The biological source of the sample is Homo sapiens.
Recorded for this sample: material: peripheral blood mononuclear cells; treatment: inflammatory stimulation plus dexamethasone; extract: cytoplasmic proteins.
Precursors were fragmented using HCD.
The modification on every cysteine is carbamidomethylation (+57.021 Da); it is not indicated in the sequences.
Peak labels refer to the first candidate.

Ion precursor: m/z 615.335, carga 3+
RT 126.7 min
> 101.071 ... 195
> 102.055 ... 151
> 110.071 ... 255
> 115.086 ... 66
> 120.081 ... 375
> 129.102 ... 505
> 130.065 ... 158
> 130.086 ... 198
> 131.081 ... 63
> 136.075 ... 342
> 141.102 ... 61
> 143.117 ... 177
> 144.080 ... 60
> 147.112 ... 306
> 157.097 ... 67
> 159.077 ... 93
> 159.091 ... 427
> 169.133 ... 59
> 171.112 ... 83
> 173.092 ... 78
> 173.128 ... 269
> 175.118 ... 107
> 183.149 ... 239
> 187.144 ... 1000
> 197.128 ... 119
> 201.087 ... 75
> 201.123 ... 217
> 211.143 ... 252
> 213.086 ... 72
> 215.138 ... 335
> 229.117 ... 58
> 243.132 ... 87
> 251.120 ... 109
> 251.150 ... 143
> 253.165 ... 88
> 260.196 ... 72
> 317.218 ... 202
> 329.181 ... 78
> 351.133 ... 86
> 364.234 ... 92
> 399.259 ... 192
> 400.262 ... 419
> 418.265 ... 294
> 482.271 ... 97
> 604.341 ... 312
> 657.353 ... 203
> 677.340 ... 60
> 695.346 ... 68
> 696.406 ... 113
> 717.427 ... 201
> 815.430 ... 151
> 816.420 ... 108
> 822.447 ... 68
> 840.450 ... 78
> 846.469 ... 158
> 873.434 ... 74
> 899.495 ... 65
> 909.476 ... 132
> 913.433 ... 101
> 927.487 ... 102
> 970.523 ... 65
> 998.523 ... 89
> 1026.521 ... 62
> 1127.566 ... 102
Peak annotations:
a2: 187.144
y1-H2O: 129.102
imm W: 159.091
b2: 215.138
y5: 604.341
y1: 147.112
y4: 418.265
y4-NH3^2+: 201.123
y3: 317.218
y6: 717.427
y1-NH3: 130.086
internal GI-CO: 143.117
y7: 846.469
imm E: 102.055
y15^2+: 815.430
b9-H2O: 909.476
b2-H2O: 197.128
b6: 696.406
b11: 1127.566
b9: 927.487
internal LRPD: 482.271
internal SA: 159.077
b10: 998.523
internal EL: 243.132
internal GI: 171.112
internal AE-CO: 173.092
b8: 840.450
internal AE: 201.087
y2: 260.196
internal PD: 213.086
b8-H2O: 822.447
y8-H2O: 899.495
a10: 970.523
internal SA-CO: 131.081
Putative IDs:
- TLLRPDGSSAELWTGIK [99%]
Mods: none
Formula: C82H134N22O26
Cleavages seen: 11 of 16
Taxon: Homo sapiens
Observed mass: 1842.983 Da